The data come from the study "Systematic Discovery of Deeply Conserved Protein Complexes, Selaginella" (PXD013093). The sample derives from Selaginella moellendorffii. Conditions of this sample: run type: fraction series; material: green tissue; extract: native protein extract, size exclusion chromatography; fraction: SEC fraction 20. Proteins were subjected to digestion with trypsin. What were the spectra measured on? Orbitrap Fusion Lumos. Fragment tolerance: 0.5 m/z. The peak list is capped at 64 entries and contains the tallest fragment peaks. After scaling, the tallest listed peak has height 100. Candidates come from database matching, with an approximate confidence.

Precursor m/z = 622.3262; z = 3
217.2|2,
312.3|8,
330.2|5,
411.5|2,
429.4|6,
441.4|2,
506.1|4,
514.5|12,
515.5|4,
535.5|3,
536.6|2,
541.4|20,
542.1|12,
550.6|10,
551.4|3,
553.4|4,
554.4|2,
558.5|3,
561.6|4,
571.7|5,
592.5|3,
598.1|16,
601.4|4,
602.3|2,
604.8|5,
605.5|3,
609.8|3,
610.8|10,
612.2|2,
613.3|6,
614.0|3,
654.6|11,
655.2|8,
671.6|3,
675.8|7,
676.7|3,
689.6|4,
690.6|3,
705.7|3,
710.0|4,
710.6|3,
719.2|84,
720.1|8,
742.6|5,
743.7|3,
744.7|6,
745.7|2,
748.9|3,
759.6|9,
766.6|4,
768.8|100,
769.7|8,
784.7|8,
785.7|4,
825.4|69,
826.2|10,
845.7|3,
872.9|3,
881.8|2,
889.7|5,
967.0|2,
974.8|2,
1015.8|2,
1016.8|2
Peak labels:
mz,ion
217.2,b2
312.3,b3-H2O
330.2,b3
411.5,b4-H2O
429.4,b4
441.4,y8++
506.1,y9++
541.4,y10++
550.6,y15+++
558.5,b5
561.6,b10++
598.1,y11++
612.2,b11++
654.6,y12++
671.6,b6
719.2,y13++
744.7,y7
745.7,y7 iso1
759.6,y14-H2O++
766.6,b7-H2O
768.8,y14++
784.7,b7
785.7,b7 iso1
825.4,y15++
881.8,y8
Leading candidate: DTLVELLAEHTGNPVEK, probability 99%
PTMs: none
Precursor mass error: -0.6 ppm
Share of listed intensity explained: 69%
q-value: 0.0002
Neutral mass: 1863.957 Da
Residues the ladder does not order: D1-T2, G12-K17